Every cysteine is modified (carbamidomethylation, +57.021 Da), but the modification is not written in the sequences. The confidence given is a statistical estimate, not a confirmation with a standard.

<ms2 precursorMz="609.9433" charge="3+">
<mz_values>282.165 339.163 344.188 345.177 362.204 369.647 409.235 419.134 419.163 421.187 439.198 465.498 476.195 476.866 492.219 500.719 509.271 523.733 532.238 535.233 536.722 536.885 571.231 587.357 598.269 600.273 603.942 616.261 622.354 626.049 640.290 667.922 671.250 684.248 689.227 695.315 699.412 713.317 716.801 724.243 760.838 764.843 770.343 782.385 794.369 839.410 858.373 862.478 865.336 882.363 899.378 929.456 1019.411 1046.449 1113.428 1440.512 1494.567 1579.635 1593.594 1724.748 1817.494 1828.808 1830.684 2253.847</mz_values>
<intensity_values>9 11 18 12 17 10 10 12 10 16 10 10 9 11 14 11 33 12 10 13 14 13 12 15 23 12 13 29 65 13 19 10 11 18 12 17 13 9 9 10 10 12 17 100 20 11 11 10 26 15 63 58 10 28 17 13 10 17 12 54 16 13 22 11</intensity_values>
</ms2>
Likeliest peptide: NGQRCPGEFCLFQSK (secure)
Mods: only the fixed ones; Formula: C77H118N24O24S2; Calculated mass: 1826.8192 Da; Precursor error: -6.1 ppm; Matched intensity: 44%; Bond coverage: 8 of 14; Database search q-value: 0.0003; Taxon: Mus musculus; Residues whose order the peaks leave open: N1-C5, Q13-K15
Annotation:
* 344.188 = y3-H2O
* 345.177 = y3-NH3
* 362.204 = y3
* 439.198 = b4-NH3
* 509.271 = y4
* 523.733 = b9 2+
* 598.269 = y10-NH3 2+
* 603.942 = precursor-H2O 3+
* 616.261 = b5
* 622.354 = y5
* 713.317 = b6
* 770.343 = b7
* 782.385 = y6
* 882.363 = b8-NH3
* 899.378 = b8
* 929.456 = y7
* 1046.449 = b9

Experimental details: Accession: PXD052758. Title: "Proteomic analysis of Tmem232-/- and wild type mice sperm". Species of origin: Mus musculus. The sample: material: sperm from caudal epididymis; time: 8 weeks old; multiplexed genotypes: Tmem232 knockout and wild type. Enzymatic digestion was performed using trypsin. Spectra from timsTOF Pro. Fragments with a clear isotope pattern were recalculated as singly charged ions.